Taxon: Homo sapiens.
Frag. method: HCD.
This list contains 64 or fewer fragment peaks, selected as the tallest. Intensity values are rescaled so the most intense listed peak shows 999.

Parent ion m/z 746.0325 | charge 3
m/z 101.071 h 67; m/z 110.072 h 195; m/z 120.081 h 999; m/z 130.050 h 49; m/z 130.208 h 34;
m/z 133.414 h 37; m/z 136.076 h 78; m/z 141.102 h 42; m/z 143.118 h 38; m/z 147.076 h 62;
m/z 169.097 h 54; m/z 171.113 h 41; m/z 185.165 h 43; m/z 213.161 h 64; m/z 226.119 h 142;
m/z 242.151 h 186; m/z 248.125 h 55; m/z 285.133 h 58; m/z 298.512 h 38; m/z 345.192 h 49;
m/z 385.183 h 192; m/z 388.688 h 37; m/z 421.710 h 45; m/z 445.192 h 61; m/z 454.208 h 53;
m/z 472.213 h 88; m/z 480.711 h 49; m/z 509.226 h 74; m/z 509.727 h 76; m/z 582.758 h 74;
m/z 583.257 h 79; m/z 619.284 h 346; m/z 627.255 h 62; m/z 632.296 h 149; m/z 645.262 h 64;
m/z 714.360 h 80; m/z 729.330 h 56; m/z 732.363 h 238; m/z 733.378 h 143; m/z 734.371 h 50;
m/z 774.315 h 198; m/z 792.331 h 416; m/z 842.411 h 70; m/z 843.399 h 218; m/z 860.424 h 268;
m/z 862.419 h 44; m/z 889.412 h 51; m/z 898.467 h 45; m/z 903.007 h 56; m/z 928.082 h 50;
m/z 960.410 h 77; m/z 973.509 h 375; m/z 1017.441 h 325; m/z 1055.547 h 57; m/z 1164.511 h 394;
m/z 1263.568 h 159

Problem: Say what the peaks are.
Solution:
120.081,imm F
792.331,b7
1164.511,b11
973.509,y8
619.284,y5
1017.441,b10
860.424,y7
732.363,y6
843.399,y7-NH3
774.315,b7-H2O
110.072,imm H
385.183,y3
242.151,int LQ
1263.568,b12
632.296,b12^2
226.119,int PAG
472.213,y4
714.360,y6-H2O
583.257,b11^2 M+1
960.410,b9
509.727,b10^2 M+1
509.226,b10^2
582.758,b11^2
842.411,y7-H2O
101.071,imm Q
645.262,b6
213.161,int VL
627.255,b6-H2O
147.076,y1
445.192,b8^2
285.133,b2
1055.547,y9-NH3
248.125,y2
169.097,int PA
454.208,y4-H2O
480.711,b9^2
130.050,y1-NH3
421.710,y7-H2O^2
185.165,int VL-CO
141.102,int PA-CO

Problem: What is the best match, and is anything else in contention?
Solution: HFTDGSFPAGFVLQLFSHTQ
Estimated probability: 0.99

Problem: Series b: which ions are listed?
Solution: b2, b6, b7, b8, b9, b10, b11 and b12.

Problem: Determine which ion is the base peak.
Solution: At m/z 120.081: imm F, corresponding to the immonium ion of phenylalanine.